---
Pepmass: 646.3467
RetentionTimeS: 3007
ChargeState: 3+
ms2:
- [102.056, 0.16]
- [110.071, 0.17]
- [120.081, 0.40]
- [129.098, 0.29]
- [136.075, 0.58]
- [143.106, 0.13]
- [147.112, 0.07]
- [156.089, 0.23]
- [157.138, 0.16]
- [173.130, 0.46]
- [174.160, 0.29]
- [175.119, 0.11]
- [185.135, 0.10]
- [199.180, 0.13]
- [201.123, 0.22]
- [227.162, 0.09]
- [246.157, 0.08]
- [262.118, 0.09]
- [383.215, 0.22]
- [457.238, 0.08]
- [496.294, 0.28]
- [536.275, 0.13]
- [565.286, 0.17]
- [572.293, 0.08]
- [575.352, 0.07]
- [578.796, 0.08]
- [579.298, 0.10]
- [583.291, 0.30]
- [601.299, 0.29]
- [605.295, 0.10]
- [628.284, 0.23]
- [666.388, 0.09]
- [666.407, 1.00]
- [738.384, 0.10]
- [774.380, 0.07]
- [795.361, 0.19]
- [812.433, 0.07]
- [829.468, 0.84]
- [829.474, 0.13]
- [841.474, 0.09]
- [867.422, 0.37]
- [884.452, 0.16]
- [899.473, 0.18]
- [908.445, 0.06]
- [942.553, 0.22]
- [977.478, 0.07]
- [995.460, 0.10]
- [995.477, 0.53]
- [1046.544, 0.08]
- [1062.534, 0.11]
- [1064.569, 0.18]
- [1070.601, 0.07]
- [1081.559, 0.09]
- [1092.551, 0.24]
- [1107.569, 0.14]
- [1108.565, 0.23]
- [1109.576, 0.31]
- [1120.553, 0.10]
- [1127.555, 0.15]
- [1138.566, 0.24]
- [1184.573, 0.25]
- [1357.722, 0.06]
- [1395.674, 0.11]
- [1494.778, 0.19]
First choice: SIIEHSAEQLYGLIHAR - 0.99
Modified residues: none | Chemical formula: C86H137N25O26 | Calculated mass: 1936.0167 Da | Observed mass: 1936.018 Da
Fragment ions: 175.119 (y(1)); 246.157 (y(2)); 383.215 (y(3)); 666.407 (y(6)); 829.468 (y(7)); 942.553 (y(8)); 1357.722 (y(12)); 1494.778 (y(13)); 201.123 (b(2)); 738.384 (b(7)); 867.422 (b(8)); 995.477 (b(9)); 1108.565 (b(10)); 977.478 (b(9)-H2O); 173.130 (a(2)); 102.056 (immonium E); 110.071 (immonium H); 136.075 (immonium Y); 1109.576 (b(10) 13C)

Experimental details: The digesting enzyme was trypsin.